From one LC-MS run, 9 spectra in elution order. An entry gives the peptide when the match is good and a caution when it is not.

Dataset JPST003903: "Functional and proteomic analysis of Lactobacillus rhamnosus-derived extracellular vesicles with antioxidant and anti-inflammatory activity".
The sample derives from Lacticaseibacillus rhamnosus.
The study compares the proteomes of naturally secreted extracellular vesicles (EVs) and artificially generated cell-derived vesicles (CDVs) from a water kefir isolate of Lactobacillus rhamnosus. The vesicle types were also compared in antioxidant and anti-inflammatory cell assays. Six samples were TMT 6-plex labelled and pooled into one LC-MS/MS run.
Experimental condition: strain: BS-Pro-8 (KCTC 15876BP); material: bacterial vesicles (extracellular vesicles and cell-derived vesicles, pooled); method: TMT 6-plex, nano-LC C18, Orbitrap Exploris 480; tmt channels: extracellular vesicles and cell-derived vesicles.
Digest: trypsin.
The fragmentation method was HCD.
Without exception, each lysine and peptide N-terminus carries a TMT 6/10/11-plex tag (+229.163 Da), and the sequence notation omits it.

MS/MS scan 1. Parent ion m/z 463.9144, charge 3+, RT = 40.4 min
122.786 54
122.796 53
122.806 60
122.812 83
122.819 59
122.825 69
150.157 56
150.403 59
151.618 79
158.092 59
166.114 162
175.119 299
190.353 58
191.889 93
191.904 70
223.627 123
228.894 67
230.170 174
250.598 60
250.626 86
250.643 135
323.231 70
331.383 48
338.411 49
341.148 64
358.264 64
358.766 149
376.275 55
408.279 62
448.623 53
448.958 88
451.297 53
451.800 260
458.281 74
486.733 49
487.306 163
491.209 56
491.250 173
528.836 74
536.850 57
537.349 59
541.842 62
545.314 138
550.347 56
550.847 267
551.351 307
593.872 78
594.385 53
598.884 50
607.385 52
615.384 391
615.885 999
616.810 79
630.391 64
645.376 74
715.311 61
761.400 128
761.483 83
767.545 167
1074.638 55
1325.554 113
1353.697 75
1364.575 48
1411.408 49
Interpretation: DISINGDDRR
Confidence: likely, 75%
Could also be: something unlisted - long shot, 25%
Peak annotations: 175.119 -> y1+ +R | 166.114 -> y2++ +R | 223.627 -> y3++ +D | 458.281 -> b2+ +DI | 545.314 -> b3+ +S | 158.092 -> y1-NH3+ | 715.311 -> y6-NH3+ | 230.170 -> cleaved tag

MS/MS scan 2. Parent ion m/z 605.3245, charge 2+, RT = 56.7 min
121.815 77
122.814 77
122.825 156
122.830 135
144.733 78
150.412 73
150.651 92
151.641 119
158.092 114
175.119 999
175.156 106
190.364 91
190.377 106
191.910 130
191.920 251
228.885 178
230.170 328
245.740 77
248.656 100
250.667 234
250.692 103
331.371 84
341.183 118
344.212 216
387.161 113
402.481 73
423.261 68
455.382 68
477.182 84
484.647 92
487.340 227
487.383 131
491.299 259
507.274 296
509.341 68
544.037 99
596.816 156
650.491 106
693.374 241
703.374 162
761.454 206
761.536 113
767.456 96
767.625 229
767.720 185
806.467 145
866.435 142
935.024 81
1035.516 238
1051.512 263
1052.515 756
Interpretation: NYVSLNDR
Confidence: likely, 70%
Could also be: something unlisted - long shot, 30%
Peak annotations: 175.119 -> y1+ +R | 703.374 -> y6+ | 866.435 -> y7+ +Y | 344.212 -> b1+ +N | 507.274 -> b2+ +Y | 693.374 -> b4+ +VS | 806.467 -> b5+ +L | 1035.516 -> b7+ +ND | 158.092 -> y1-NH3+ | 387.161 -> y3-NH3+ | 596.816 -> parent-NH3++ | 230.170 -> cleaved tag

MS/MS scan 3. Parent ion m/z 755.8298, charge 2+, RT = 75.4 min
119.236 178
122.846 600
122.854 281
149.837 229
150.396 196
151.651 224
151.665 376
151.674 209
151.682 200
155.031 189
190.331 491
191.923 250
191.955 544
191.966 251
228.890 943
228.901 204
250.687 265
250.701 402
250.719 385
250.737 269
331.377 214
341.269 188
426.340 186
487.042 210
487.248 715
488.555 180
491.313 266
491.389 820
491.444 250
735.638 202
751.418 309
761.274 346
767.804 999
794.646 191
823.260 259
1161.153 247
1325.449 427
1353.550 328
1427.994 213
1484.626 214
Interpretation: unassigned

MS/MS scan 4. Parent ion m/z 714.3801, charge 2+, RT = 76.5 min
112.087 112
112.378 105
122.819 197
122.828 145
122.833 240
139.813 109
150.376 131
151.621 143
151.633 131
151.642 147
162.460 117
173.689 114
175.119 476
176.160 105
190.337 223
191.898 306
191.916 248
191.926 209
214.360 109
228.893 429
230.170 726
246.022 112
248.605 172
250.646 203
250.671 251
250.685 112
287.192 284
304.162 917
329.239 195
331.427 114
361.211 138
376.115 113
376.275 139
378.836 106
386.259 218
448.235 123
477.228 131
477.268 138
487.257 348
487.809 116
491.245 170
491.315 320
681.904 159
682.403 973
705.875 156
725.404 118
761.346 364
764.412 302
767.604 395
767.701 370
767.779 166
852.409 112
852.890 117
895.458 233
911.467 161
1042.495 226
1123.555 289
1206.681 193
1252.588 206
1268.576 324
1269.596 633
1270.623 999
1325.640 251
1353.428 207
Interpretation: GVASYGMISSAR
Confidence: likely, 65%
Could also be: something unlisted - long shot, 35%
Peak annotations: 175.119 -> y1+ +R | 1042.495 -> y10+ | 287.192 -> b1+ +G | 386.259 -> b2+ +V | 764.412 -> b6+ | 895.458 -> b7+ +M | 477.228 -> y9-H2O++ | 1123.555 -> y11-H2O+ | 112.087 -> imm(R-NH3) | 230.170 -> cleaved tag

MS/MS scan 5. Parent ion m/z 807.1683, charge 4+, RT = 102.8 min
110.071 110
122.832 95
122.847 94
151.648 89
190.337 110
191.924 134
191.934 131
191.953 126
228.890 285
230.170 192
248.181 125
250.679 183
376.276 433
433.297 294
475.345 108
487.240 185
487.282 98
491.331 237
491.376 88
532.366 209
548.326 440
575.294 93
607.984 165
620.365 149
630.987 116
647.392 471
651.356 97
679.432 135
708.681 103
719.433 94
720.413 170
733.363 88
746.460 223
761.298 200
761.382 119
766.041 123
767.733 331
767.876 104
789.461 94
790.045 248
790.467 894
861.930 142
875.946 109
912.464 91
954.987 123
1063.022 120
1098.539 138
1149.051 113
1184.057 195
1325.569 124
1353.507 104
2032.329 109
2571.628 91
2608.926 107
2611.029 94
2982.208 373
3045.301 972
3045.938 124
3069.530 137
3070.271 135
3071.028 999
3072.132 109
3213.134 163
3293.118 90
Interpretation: unknown

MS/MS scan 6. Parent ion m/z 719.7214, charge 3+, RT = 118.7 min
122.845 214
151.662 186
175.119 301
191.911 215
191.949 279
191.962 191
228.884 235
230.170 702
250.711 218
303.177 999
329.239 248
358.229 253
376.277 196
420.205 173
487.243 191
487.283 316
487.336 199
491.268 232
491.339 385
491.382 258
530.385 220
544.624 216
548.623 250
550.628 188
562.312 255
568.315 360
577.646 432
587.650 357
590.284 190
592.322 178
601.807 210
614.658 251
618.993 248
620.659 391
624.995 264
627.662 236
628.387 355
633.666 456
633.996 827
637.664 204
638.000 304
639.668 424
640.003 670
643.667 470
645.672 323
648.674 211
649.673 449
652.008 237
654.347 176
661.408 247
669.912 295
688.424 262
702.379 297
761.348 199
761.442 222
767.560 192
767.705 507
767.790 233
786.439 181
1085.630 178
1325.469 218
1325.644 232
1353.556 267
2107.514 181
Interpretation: unassigned

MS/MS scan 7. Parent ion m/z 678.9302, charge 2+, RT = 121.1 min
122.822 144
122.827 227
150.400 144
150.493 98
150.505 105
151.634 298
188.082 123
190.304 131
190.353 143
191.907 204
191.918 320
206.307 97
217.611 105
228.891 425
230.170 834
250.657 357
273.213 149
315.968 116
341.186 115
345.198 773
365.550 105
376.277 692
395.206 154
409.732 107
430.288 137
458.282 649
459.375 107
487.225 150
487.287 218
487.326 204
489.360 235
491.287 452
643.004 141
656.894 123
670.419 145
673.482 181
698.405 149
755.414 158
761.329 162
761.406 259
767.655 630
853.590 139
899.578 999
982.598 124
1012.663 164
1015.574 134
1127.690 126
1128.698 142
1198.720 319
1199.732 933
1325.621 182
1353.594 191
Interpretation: DLPEALLK
Confidence: very likely, 85%
Could also be: something unlisted - long shot, 15%
Chemical formula: C57[13C]8H111N11[15N]2O17 | Intensity explained: 37% | Stretches of unproven order: P3-E4
Peak annotations: 376.277 -> y1+ +K | 489.360 -> y2+ +L | 673.482 -> y4+ +AL | 899.578 -> y6+ +PE | 1012.663 -> y7+ +L | 345.198 -> b1+ +D | 458.282 -> b2+ +L | 755.414 -> b5+ +PEA | 430.288 -> a2+ | 670.419 -> parent-NH3++ | 230.170 -> cleaved tag

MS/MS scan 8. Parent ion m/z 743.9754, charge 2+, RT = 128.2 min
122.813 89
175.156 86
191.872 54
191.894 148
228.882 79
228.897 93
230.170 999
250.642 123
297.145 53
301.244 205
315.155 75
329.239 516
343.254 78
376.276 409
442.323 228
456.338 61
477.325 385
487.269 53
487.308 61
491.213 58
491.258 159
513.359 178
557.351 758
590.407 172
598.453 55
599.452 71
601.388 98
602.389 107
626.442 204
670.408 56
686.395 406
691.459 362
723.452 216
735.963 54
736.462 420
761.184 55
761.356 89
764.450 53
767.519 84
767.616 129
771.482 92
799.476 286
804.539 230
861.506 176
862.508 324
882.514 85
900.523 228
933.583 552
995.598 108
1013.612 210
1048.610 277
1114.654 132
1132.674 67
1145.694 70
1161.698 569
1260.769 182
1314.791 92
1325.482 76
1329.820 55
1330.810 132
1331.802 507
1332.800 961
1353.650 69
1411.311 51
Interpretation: ILGIPYPAGK
Confidence: very likely, 90%
Chemical formula: C66[13C]8H121N13[15N]2O16 | Intensity explained: 18% | Stretches of unproven order: P7-G9
Peak annotations: 376.276 -> y1+ +K | 601.388 -> y4+ +PAG | 764.450 -> y5+ +Y | 861.506 -> y6+ +P | 343.254 -> b1+ +I | 456.338 -> b2+ +L | 513.359 -> b3+ +G | 626.442 -> b4+ +I | 487.308 -> y3-NH3+ | 598.453 -> a4+ | 230.170 -> cleaved tag

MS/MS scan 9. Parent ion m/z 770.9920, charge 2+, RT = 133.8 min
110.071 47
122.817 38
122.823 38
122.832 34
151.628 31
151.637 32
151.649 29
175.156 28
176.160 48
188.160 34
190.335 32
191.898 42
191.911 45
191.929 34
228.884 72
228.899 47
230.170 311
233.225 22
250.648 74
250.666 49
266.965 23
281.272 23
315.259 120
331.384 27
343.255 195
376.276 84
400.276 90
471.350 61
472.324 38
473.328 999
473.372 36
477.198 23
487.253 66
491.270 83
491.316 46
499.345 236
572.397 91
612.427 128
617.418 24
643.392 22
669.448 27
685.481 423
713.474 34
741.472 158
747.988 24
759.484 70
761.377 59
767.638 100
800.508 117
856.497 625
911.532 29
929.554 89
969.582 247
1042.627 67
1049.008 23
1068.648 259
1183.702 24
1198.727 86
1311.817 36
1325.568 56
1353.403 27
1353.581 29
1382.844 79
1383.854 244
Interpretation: IGIVNLATGPK
Confidence: long shot, 20%
Could also be: IGVINLATGPK - long shot, 5%; something unlisted - likely, 75%
The order of two neighbouring residues is in doubt.
Peak annotations, taking the likeliest candidate: 376.276 -> y1+ +K | 473.328 -> y2+ +P | 929.554 -> y7+ | 1198.727 -> y10+ +GIV | 343.255 -> b1+ +I | 400.276 -> b2+ +G | 612.427 -> b4+ +IV | 1068.648 -> b9+ | 315.259 -> a1+ | 230.170 -> cleaved tag